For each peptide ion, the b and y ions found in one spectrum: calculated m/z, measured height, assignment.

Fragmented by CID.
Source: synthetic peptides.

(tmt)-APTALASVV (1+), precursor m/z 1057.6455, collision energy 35
301.21	31	b1+
398.26	10	b2+
499.31	92	b3+
570.34	357	b4+
683.43	734	b5+
754.47	979	b6+
757.45	255	y8+
841.50	999	b7+
940.57	775	b8+

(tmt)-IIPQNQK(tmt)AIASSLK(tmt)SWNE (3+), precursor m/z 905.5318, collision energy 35
343.25	170	b1+
456.34	230	b2+
640.91	140	b7++
676.43	210	b8++
681.45	20	b4+
682.37	10	y10++
717.89	20	y11++
732.97	200	b9++
768.49	210	b10++
795.49	40	b5+
812.00	80	b11++
855.52	90	b12++
892.47	40	y5+
912.06	20	b13++
923.55	30	b6+
960.55	30	y13++
1005.56	50	y6+
1017.57	50	y14++
1081.60	30	y15++
1090.69	30	b14++
1092.59	90	y7+
1130.13	999	y16++
1134.21	20	b15++
1179.62	140	y8+
1186.67	330	y17++
1250.66	180	y9+
1280.81	320	b7+
1351.85	10	b8+
1363.74	60	y10+
1434.78	60	y11+
1464.93	10	b9+

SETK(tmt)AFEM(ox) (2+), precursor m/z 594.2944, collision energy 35
217.08	40	b2+
295.10	270	y2+
318.13	30	b3+
373.72	10	b5++
435.73	30	y5++
442.16	310	y3+
447.25	70	b6++
486.26	310	y6++
511.77	420	b7++
513.20	280	y4+
550.78	30	y7++
675.39	380	b4+
746.42	480	b5+
870.46	80	y5+
893.49	999	b6+
971.51	50	y6+
1022.54	599	b7+

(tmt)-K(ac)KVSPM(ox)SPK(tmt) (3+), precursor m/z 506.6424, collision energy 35
237.17	20	y2++
264.69	10	b2++
314.22	70	b3++
354.20	10	y4++
357.74	100	b4++
376.28	70	y1+
400.28	10	b1+
402.73	999	y5++
406.27	30	b5++
446.24	220	y6++
473.33	280	y2+
479.78	220	b6++
495.78	40	y7++
523.30	170	b7++
528.37	70	b2+
559.83	20	y8++
560.36	170	y3+
571.83	20	b8++
627.44	130	b3+
707.40	30	y4+
714.47	549	b4+
804.45	140	y5+
891.48	10	y6+

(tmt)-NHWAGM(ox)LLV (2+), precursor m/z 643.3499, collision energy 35
398.21	20	b5++
471.75	360	y8++
481.27	10	b2+
528.27	859	b7++
584.81	999	b8++
667.35	10	b3+
738.39	20	b4+

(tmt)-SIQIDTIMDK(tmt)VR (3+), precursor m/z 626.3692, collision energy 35
316.23	290	y3++
317.20	50	b1+
373.74	30	y4++
430.29	60	b2+
439.26	10	y5++
495.80	30	y6++
546.33	999	y7++
558.34	100	b3+
603.84	70	y8++
631.45	30	y3+
660.38	40	y9++
671.43	30	b4+
724.41	40	y10++
746.47	30	y4+
780.95	80	y11++
786.46	420	b5+
802.46	120	b10++
851.99	200	b11++
877.51	50	y5+
887.50	60	b6+
990.60	10	y6+
1000.59	30	b7+
1246.66	60	b9+

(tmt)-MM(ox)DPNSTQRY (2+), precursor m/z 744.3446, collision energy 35
361.21	20	b1+
508.25	10	b2+
623.27	549	b3+
653.81	100	b9++
654.32	60	y5+
834.37	10	b5+
865.42	999	y7+
1127.48	10	y9+

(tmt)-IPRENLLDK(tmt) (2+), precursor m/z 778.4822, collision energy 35
343.25	90	b1+
359.24	20	y4++
376.28	689	y1+
491.30	50	y2+
590.85	470	b8++
596.41	20	b3+
604.39	30	y3+
607.36	160	y8++
717.47	30	y4+
725.45	70	b4+
831.51	60	y5+
839.49	40	b5+
952.58	20	b6+
960.56	40	y6+
1065.66	50	b7+
1180.69	999	b8+
1213.71	120	y8+

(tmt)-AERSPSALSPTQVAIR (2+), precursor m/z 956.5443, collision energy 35
301.21	43	b1+
359.24	22	y3+
430.25	174	b2+
458.31	22	y4+
528.31	43	y10++
586.35	304	b3+
613.34	22	b10++
620.36	22	y12++
663.86	22	b11++
673.38	152	b4+
687.41	22	y6+
727.89	369	b12++
741.92	825	y14++
770.44	87	b5+
777.43	369	b13++
784.47	109	y7+
806.44	130	y15++
812.95	999	b14++
857.47	65	b6+
869.49	565	b15++
871.50	174	y8+
928.50	195	b7+
984.58	130	y9+
1041.59	174	b8+
1055.62	109	y10+
1128.62	174	b9+
1142.65	87	y11+
1239.71	586	y12+
1326.74	586	y13+
1454.78	43	b12+
1482.84	43	y14+
1553.85	65	b13+
1624.89	87	b14+
1737.97	456	b15+

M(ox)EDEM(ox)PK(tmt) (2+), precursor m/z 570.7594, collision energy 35
277.09	60	b2+
375.21	10	y4++
376.28	70	y1+
392.11	140	b3+
432.72	30	y5++
473.33	999	y2+
497.24	20	y6++
521.15	200	b4+
620.36	170	y3+
668.19	410	b5+
749.41	80	y4+
864.43	140	y5+
993.48	20	y6+

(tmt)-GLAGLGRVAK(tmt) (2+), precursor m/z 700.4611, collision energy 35
287.19	480	b1+
376.28	699	y1+
380.26	70	y5++
400.28	989	b2+
427.77	360	b7++
436.80	80	y6++
447.31	450	y2+
465.31	160	y7++
471.31	739	b3+
477.31	150	b8++
500.83	230	y8++
512.83	340	b9++
528.33	509	b4+
546.38	759	y3+
557.37	190	y9++
641.42	589	b5+
759.50	589	y5+
854.54	460	b7+
872.59	200	y6+
929.61	999	y7+
953.61	150	b8+
1000.65	989	y8+
1024.65	549	b9+
1113.73	200	y9+

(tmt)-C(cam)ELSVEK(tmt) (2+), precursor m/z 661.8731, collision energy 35
376.28	749	y1+
390.20	390	b1+
505.32	559	y2+
519.24	999	b2+
604.39	470	y3+
632.33	639	b3+
691.42	919	y4+
719.36	440	b4+
804.50	919	y5+
818.43	360	b5+
933.55	539	y6+
947.47	729	b6+

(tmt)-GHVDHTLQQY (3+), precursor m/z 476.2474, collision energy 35
182.08	160	y1+
310.14	80	y2+
388.21	20	b5++
424.25	20	b2+
438.20	30	y3+
438.73	60	b6++
495.27	240	b7++
559.30	939	b8++
623.33	999	b9++